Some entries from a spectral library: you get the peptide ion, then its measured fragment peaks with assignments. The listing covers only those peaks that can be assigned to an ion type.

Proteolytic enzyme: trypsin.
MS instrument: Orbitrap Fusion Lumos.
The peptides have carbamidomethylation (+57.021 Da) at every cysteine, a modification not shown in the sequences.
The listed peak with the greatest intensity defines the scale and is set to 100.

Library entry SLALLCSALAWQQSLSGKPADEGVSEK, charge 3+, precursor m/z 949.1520
m/z 129.1017; int 10; ann y1-H2O
m/z 130.0855; int 3; ann y1-NH3
m/z 147.1120; int 5; ann y1
m/z 157.1331; int 8; ann int(LA-CO)
m/z 159.0910; int 10; ann imm(W)
m/z 173.1283; int 41; ann a2
m/z 185.1283; int 13; ann int(LA)
m/z 199.1790; int 4; ann int(LL-CO)
m/z 201.1228; int 58; ann b2
m/z 227.1739; int 4; ann int(LL)
m/z 254.1495; int 6; ann b3-H2O
m/z 272.1599; int 100; ann b3
m/z 301.0963; int 7; ann int(CSA-H2O)
m/z 315.1435; int 6; ann int(WQ)
m/z 319.1062; int 18; ann int(CSA)
m/z 357.2483; int 11; ann a4
m/z 363.1875; int 18; ann y3
m/z 367.2340; int 7; ann b4-H2O
m/z 385.2441; int 26; ann b4
m/z 412.2178; int 8; ann int(KPAD)
m/z 432.1893; int 8; ann int(LCSA)
m/z 519.2773; int 12; ann y5
m/z 569.2507; int 4; ann int(PADEGV)
m/z 648.3181; int 15; ann y6
m/z 913.4221; int 7; ann y9-H2O
m/z 931.4341; int 84; ann y9
m/z 1059.5331; int 5; ann y10
m/z 1116.5468; int 21; ann y11
m/z 1203.5819; int 24; ann y12
m/z 1316.6602; int 6; ann y13
m/z 1403.6914; int 20; ann y14
m/z 1514.7308; int 4; ann y15-NH3
m/z 1531.7543; int 13; ann y15
m/z 1845.8947; int 13; ann y17
m/z 1916.9301; int 12; ann y18
P(correct): 99%

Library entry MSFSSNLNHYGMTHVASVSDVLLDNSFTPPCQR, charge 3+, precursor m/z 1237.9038
m/z 104.0525; int 2; ann imm(M)
m/z 110.0710; int 22; ann imm(H)
m/z 120.0803; int 9; ann imm(F)
m/z 175.1186; int 8; ann y1
m/z 191.0835; int 5; ann a2
m/z 219.0793; int 6; ann b2
m/z 302.1346; int 4; ann int(VSD)
m/z 303.1763; int 4; ann y2
m/z 348.1362; int 5; ann b3-H2O
m/z 483.2017; int 4; ann int(PPCQ)
m/z 543.2357; int 3; ann y4-NH3
m/z 560.2629; int 8; ann y4
m/z 640.2856; int 28; ann y5-NH3
m/z 657.3113; int 100; ann y5
m/z 758.3606; int 18; ann y6
m/z 767.3469; int 4; ann b7
m/z 795.3398; int 6; ann b14-H2O(2+)
m/z 795.8253; int 8; ann b14-NH3(2+)
m/z 880.8914; int 5; ann b16-NH3(2+)
m/z 889.3953; int 10; ann b16(2+)
m/z 905.4212; int 17; ann y7
m/z 992.4557; int 16; ann y8
m/z 1000.4171; int 4; ann b9-H2O
m/z 1018.4491; int 14; ann b9
m/z 1106.5020; int 50; ann y9
m/z 1181.5094; int 9; ann b10
m/z 1221.5225; int 41; ann y10
m/z 1334.6124; int 43; ann y11
m/z 1447.6880; int 24; ann y12
m/z 1453.5913; int 4; ann b13-NH3
m/z 1470.5858; int 9; ann b13
m/z 1546.7466; int 5; ann y13
m/z 1607.6709; int 41; ann b14
m/z 1706.7386; int 23; ann b15
m/z 1748.8145; int 10; ann y15
m/z 1846.7939; int 21; ann b17-H2O
m/z 1945.8696; int 21; ann b18-H2O
m/z 2147.9231; int 21; ann b20-H2O
m/z 2165.9346; int 42; ann b20
P(correct): 99%

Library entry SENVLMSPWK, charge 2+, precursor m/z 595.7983
m/z 102.0545; int 2; ann imm(E)
m/z 129.1017; int 3; ann y1-H2O
m/z 130.0859; int 3; ann y1-NH3
m/z 147.1125; int 7; ann y1
m/z 157.0970; int 2; ann int(SP-CO)
m/z 159.0911; int 4; ann imm(W)
m/z 185.0919; int 3; ann int(SP)
m/z 186.1234; int 29; ann int(NV-CO)
m/z 189.0866; int 48; ann a2
m/z 199.0707; int 2; ann b2-H2O
m/z 214.1183; int 10; ann int(NV)
m/z 217.0815; int 50; ann b2
m/z 226.0815; int 3; ann int(EN-H2O)
m/z 244.0926; int 3; ann int(EN)
m/z 256.1443; int 9; ann int(PW-CO)
m/z 284.1389; int 22; ann int(PW)
m/z 303.1300; int 2; ann a3
m/z 313.1145; int 4; ann b3-H2O
m/z 327.2029; int 6; ann int(NVL)
m/z 331.1241; int 45; ann b3
m/z 333.1909; int 14; ann y2
m/z 371.1700; int 5; ann int(SPW)
m/z 402.1978; int 16; ann a4
m/z 412.2333; int 5; ann y3-H2O
m/z 430.1896; int 11; ann b4
m/z 430.2454; int 73; ann y3
m/z 499.2643; int 9; ann y4-H2O
m/z 517.2766; int 51; ann y4
m/z 525.2713; int 2; ann b5-H2O
m/z 526.2522; int 4; ann b5-NH3
m/z 543.2742; int 2; ann b5
m/z 630.3043; int 6; ann y5-H2O
m/z 648.3157; int 47; ann y5
m/z 743.3954; int 3; ann y6-H2O
m/z 761.4000; int 100; ann y6
m/z 860.4681; int 25; ann y7
m/z 957.4840; int 8; ann y8-NH3
m/z 974.5098; int 47; ann y8
P(correct): 99%